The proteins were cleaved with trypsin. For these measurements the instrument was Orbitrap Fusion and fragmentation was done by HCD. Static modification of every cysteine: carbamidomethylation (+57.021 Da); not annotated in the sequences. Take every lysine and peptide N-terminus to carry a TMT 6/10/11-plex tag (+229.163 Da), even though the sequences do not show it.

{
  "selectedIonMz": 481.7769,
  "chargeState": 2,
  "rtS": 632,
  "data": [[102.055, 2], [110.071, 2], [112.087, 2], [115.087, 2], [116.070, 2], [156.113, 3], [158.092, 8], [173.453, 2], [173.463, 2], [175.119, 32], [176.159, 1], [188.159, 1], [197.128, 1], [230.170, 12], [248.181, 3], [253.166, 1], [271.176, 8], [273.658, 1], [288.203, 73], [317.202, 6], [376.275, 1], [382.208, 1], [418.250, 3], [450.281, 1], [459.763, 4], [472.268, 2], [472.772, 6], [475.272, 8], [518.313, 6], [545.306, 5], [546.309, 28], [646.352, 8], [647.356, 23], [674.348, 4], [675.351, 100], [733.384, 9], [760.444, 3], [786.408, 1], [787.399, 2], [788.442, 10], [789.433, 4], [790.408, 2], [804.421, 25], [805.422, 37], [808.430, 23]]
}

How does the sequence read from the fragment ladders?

Precursor neutral mass is 961.539 Da (m/z 481.7769, charge state 2+).

y series (read from the C-terminus; start 19.018, water plus a proton):
y1 175.119: +156.101 = R
y2 288.203: +113.084 = L/I
y(n) 646.352: +358.149 = an open gap
Interval from the last y ion to the full peptide (MH+): 316.19 = S with the terminal +229.16

For the b series, read from the N-terminus and start from a proton (1.007):
b1 317.202: +316.195 = S with the terminal +229.16
b3 475.272: +158.070 = tentatively A + S, or G + T, order unknown
b4 546.309: +71.037 = A
b5 675.351: +129.042 = E
b6 788.442: +113.091 = L/I
Remainder from the last b ion to MH+ minus water: 156.09 = R

From these steps alone: S[gap 158.070]AELR. L = Leu or Ile.

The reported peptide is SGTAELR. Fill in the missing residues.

The gap of 158.070 is GT, calculated 158.069.
The whole peptide comes to 961.540 Da, against 961.539 measured.

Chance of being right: 85%
Close rivals: STGAELR	10%
Identified fragments (best match):
175.12 y1
288.20 y2
646.35 y6
317.20 b1
475.27 b3
546.31 b4
675.35 b5
788.44 b6
158.09 y1-NH3
271.18 y2-NH3
518.31 a4
647.36 a5
760.44 a6
472.77 precursor-H2O++
102.06 Imm-E
112.09 Imm-R-NH3
230.17 tag ion